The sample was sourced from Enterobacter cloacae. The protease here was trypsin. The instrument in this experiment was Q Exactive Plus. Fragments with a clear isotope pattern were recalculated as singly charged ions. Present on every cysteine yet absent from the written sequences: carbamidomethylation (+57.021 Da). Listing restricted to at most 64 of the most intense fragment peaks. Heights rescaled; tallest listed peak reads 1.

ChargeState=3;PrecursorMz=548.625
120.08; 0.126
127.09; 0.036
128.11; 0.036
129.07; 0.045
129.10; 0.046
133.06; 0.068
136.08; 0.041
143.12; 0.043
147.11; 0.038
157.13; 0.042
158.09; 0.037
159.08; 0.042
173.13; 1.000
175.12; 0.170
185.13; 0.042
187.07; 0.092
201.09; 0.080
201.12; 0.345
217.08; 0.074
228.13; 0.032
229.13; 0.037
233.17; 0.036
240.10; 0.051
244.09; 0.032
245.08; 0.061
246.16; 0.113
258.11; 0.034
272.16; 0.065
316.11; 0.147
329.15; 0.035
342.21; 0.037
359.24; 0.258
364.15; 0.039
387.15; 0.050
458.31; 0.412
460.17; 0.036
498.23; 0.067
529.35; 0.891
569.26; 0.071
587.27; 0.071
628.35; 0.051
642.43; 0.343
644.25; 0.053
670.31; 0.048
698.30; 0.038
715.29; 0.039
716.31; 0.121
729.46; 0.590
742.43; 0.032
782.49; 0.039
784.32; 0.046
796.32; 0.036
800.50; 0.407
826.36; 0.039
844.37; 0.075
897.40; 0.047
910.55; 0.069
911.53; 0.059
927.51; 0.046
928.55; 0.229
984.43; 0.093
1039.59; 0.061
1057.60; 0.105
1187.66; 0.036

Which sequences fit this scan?
SIADEAEQASLAVLAR
Estimated confidence: confident, 99%

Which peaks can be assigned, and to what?
157.13 IA-CO internal
158.09 y1-NH3
159.08 AS internal
173.13 a2
175.12 y1
185.13 IA internal
187.07 AD internal
201.09 EA internal
201.12 b2
217.08 DE-CO internal
229.13 y2-NH3
240.10 EQ-H2O internal
245.08 DE internal
246.16 y2
258.11 EQ internal
272.16 b3
316.11 ADE internal
329.15 AEQ internal
342.21 y3-NH3
359.24 y3
458.31 y4
529.35 y5
569.26 b6-H2O
587.27 b6
642.43 y6
698.30 b7-H2O
716.31 b7
729.46 y7
782.49 y8-H2O
800.50 y8
826.36 b8-H2O
844.37 b8
897.40 b9-H2O
910.55 y9-H2O
911.53 y9-NH3
928.55 y9
984.43 b10-H2O
1039.59 y10-H2O
1057.60 y10

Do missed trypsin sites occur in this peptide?
None were missed.